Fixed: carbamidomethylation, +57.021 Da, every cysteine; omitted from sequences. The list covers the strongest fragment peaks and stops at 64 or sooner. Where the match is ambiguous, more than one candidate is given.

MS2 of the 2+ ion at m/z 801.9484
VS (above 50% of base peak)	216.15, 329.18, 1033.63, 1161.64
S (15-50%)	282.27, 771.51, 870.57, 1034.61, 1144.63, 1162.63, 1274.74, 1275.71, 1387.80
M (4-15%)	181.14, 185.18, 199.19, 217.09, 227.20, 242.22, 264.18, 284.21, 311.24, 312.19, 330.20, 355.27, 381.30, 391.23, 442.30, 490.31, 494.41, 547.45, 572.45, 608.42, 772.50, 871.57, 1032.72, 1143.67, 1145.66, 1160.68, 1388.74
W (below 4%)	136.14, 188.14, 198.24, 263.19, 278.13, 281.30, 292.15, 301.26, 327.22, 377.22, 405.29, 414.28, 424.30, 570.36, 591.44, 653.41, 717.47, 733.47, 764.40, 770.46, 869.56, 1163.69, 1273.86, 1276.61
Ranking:
- SQLLQYVYNLVPR[Label:13C(6)15N(4)]	99%
Calculated mass: 1601.8805 Da
Explained intensity: 85%
Source protein: DNA replication licensing factor MCM4 (MCM4, P33991)
Protein positions: 517-529
Protein's organism: Homo sapiens
Neutral mass: 1601.882 Da
Residues the ladder does not order: S1-Q2
Identified fragments: 185.18 (y(1)) | 282.27 (y(2)) | 381.30 (y(3)) | 494.41 (y(4)) | 608.42 (y(5)) | 771.51 (y(6)) | 870.57 (y(7)) | 1033.63 (y(8)) | 1161.64 (y(9)) | 1274.74 (y(10)) | 1387.80 (y(11)) | 216.15 (b(2)) | 329.18 (b(3)) | 442.30 (b(4)) | 570.36 (b(5)) | 733.47 (b(6)) | 264.18 (y(2)-18) | 591.44 (y(5)-17) | 1143.67 (y(9)-18) | 1144.63 (y(9)-17) | 198.24 (b(2)-18) | 199.19 (b(2)-17) | 311.24 (b(3)-18) | 312.19 (b(3)-17) | 424.30 (b(4)-18) | 188.14 (a(2)) | 301.26 (a(3)) | 414.28 (a(4)) | 136.14 (immonium Y) | 772.50 (y(6)+i) | 871.57 (y(7)+i) | 1034.61 (y(8)+i) | 1145.66 (y(9)-17+i) | 1162.63 (y(9)+i) | 1275.71 (y(10)+i) | 1388.74 (y(11)+i)

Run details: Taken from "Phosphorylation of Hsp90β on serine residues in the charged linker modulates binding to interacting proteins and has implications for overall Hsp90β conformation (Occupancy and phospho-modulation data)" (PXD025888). Taxon: Homo sapiens. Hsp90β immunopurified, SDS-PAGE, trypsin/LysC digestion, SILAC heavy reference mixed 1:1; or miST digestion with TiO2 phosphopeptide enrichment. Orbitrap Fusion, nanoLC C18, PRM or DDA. Analysis was carried out on Orbitrap Fusion. MS2 resolution: low (0.5 m/z tolerance).